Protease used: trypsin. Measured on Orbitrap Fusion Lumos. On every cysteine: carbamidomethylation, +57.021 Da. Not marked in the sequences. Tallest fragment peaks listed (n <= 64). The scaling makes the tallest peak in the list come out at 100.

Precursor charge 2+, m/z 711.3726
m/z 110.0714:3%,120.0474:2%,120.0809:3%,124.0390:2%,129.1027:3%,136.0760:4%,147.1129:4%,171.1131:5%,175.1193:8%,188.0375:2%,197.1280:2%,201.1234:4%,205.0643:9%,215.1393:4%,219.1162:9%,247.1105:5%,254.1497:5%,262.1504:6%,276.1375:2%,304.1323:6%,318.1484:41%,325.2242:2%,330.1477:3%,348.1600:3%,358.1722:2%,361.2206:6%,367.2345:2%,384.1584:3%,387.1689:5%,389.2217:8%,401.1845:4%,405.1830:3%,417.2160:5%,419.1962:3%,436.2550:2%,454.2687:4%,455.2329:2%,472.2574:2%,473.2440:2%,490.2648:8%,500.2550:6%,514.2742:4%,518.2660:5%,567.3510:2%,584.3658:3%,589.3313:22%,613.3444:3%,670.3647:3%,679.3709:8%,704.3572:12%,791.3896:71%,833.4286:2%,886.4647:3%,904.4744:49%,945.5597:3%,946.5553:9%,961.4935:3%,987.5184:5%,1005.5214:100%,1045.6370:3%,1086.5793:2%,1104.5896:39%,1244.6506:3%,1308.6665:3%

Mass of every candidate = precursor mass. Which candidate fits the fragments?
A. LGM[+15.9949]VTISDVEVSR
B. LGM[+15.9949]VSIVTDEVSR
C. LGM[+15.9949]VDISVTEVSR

Choice A, LGM[+15.9949]VTISDVEVSR. How many b and y ions match? 14 for A, 10 for B and 10 for C.

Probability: 0.90
Fragment assignments:
- 1005.5214: y9
- 791.3896: y7
- 904.4744: y8
- 318.1484: b3
- 1104.5896: y10
- 589.3313: y5
- 704.3572: y6
- 205.0643: int GM[+15.9949]
- 219.1162: int M[+15.9949]V-CO
- 389.2217: a4
- 175.1193: y1
- 679.3709: p-CH4SO++
- 490.2648: y4
- 361.2206: y3
- 262.1504: y2
- 500.2550: b5-H2O
- 304.1323: int GM[+15.9949]V
- 247.1105: int M[+15.9949]V
- 171.1131: b2
- 518.2660: b5
- 254.1497: b3-CH4SO
- 987.5184: y9-H2O
- 417.2160: b4
- 454.2687: b5-CH4SO
- 215.1393: int TI
- 201.1234: int VT
- 613.3444: b6-H2O
- 1244.6506: y12-CH4SO
- 405.1830: int GM[+15.9949]VT
- 348.1600: int M[+15.9949]VT
- 330.1477: int M[+15.9949]VT-H2O
- 886.4647: y8-H2O
- 197.1280: int TI-H2O
- 567.3510: b6-CH4SO
- 1086.5793: y10-H2O